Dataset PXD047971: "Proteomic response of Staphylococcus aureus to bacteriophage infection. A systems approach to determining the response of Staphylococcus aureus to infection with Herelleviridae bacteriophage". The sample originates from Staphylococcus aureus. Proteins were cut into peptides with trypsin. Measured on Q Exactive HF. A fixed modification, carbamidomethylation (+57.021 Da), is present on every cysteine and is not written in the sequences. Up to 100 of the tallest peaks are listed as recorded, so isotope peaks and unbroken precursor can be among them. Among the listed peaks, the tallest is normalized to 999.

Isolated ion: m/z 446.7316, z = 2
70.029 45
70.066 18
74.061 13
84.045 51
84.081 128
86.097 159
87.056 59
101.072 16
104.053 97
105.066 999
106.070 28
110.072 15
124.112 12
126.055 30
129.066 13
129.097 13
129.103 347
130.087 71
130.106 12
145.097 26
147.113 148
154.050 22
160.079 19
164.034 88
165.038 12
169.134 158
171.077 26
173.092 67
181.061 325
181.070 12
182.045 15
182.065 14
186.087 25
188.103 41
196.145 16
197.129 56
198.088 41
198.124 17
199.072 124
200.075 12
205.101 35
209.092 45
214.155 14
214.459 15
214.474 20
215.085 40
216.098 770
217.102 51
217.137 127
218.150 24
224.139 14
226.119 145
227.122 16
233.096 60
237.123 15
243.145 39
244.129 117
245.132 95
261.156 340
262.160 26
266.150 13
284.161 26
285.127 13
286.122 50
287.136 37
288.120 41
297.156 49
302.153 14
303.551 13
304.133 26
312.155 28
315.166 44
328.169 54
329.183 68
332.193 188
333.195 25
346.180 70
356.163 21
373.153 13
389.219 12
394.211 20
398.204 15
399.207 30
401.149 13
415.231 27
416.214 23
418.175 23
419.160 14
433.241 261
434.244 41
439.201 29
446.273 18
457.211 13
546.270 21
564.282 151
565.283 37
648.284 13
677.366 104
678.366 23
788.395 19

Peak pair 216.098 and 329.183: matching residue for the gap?
They sit 113.085 apart, and that matches leucine or isoleucine (L/I) (residue mass 113.084).

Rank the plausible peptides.
SQLMTANK
Confidence: almost certain

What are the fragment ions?
216.098 b2, 129.103 y1-H2O, 261.156 y2, 433.241 y4, 332.193 y3, 86.097 imm L/I, 564.282 y5, 147.113 y1, 84.081 imm K-NH3, 217.137 int. LM-CO, 199.072 b2-NH3, 244.129 y2-NH3, 677.366 y6, 104.053 imm M, 245.132 int. LM, 130.087 y1-NH3, 346.180 int. LMT, 329.183 b3, 173.092 int. TA, 233.096 int. MT, 87.056 imm N, 328.169 int. LMT-H2O, 84.045 imm Q-NH3, 217.102 b2+i, 286.122 int. MTA-H2O, 315.166 y3-NH3, 198.088 b2-H2O, 434.244 y4+i, 188.103 a2, 215.085 int. MT-H2O, 243.145 y2-H2O, 287.136 int. TAN, 565.283 y5+i, 205.101 int. MT-CO, 312.155 b3-NH3, 415.231 y4-H2O, 145.097 int. TA-CO, 304.133 int. MTA, 262.160 y2+i, 186.087 int. AN, 333.195 y3+i, 678.366 y6+i, 416.214 y4-NH3, 418.175 int. MTAN, 546.270 y5-H2O, 394.211 y7-H2O(2+), 788.395 y7-NH3, 101.072 imm Q, 74.061 imm T, 130.106 y1-H2O+i, 200.075 b2-NH3+i

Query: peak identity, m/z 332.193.
m/z: 332.193 | Ion: y3 | Description: the last 3 residues (ANK), charge 1+

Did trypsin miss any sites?
The peptide contains none.

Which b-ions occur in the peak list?
b2 and b3.